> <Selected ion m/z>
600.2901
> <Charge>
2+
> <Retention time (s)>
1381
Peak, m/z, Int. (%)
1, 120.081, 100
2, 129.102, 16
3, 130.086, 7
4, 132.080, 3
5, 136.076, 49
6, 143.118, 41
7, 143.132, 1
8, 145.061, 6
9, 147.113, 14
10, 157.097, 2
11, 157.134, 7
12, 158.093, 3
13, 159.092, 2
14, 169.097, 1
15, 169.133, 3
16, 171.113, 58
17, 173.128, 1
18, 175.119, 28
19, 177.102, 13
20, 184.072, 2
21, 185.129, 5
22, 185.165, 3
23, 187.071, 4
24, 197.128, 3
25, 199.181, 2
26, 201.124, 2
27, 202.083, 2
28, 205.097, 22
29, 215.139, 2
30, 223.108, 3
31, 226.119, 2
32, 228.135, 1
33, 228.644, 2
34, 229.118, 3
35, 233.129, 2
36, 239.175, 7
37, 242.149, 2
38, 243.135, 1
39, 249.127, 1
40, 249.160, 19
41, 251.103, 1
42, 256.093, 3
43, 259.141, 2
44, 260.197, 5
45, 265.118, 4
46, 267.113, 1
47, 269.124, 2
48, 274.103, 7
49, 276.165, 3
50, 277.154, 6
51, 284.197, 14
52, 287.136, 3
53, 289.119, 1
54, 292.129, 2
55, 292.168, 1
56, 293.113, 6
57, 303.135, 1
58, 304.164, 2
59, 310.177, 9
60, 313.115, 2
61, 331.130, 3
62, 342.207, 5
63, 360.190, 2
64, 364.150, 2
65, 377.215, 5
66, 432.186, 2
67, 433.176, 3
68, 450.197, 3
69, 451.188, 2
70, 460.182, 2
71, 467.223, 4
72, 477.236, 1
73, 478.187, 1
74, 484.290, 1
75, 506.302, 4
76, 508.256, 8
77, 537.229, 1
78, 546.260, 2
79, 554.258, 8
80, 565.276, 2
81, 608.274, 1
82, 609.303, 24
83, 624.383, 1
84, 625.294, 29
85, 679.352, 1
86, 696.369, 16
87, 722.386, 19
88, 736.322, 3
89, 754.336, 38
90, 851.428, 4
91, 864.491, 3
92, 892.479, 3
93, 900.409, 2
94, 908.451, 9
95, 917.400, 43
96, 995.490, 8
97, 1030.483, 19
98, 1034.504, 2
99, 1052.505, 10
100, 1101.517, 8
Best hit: FGSGEITMTTR
Reliability: 0.99
Alternative assignments: none
Chemical formula: C50H82N14O18S | Calculated monoisotopic mass: 1198.5652 Da | Share of listed intensity explained: 34% | Bond coverage: 10 of 10 | Precursor neutral mass: 1198.566 Da
Interpreted peaks: 175.119 y1, 276.165 y2, 377.215 y3, 508.256 y4, 609.303 y5, 722.386 y6, 851.428 y7, 908.451 y8, 995.490 y9, 1052.505 y10, 205.097 b2, 292.129 b3, 158.093 y1-NH3, 259.141 y2-NH3, 360.190 y3-NH3, 1034.504 y10-H2O, 460.182 b5-H2O, 177.102 a2, 184.072 int GSG-H2O, 202.083 int GSG, 256.093 int SGE-H2O, 274.103 int SGE, 120.081 immonium F

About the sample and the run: Digest: trypsin. Measured on Q Exactive HF (HCD).